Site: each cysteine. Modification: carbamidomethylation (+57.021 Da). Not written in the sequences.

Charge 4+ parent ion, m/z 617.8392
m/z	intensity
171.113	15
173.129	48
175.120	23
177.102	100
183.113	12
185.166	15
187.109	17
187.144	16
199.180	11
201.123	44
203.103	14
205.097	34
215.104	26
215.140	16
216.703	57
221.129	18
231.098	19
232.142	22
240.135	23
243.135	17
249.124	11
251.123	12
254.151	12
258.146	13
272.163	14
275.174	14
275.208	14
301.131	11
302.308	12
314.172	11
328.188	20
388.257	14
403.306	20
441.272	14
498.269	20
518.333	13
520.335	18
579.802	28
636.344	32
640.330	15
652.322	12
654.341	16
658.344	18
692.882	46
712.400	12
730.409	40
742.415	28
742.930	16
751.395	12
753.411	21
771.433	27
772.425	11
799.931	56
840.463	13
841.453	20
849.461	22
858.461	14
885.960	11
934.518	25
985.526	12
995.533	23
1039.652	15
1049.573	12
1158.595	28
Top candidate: VTGLTEGLVDVILYHQPDDKKK
Reliability: 99%
Mods: none; Chemical formula: C111H182N28O35; Bonds covered: 17 of 21; Protein match: Isoform 2 of Heterogeneous nuclear ribonucleoprotein R (HNRNPR, O43390-2); Location: 269-290; Taxon: Homo sapiens; Neutral mass: 2467.328 Da
Matched peaks:
- 171.113: internal-GL
- 173.129: a2
- 183.113: b2-H2O
- 187.109: internal-VD-CO
- 187.144: internal-LT-CO
- 201.123: b2
- 203.103: internal-TE-CO
- 215.104: internal-VD
- 215.140: internal-LT
- 231.098: internal-TE
- 240.135: b3-H2O
- 254.151: internal-TGL-H2O
- 258.146: b3
- 272.163: internal-TGL
- 275.208: y2
- 301.131: internal-YH
- 314.172: internal-VDV
- 328.188: internal-LVD
- 403.306: y3
- 441.272: internal-DVIL
- 498.269: y8 2+
- 518.333: y4
- 579.802: y9 2+
- 636.344: y10 2+
- 640.330: b7-H2O
- 658.344: b7
- 692.882: y11 2+
- 712.400: y6-H2O
- 730.409: y6
- 742.415: y12 2+
- 753.411: b8-H2O
- 771.433: b8
- 799.931: y13 2+
- 840.463: y7-H2O
- 841.453: y7-NH3
- 849.461: y14 2+
- 858.461: y7
- 934.518: y16 2+
- 985.526: b10
- 995.533: y8
- 1049.573: y18 2+
- 1158.595: y9

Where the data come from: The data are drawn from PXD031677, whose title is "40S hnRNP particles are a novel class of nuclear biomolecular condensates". The sample under study is from Homo sapiens. Digestion protease: trypsin.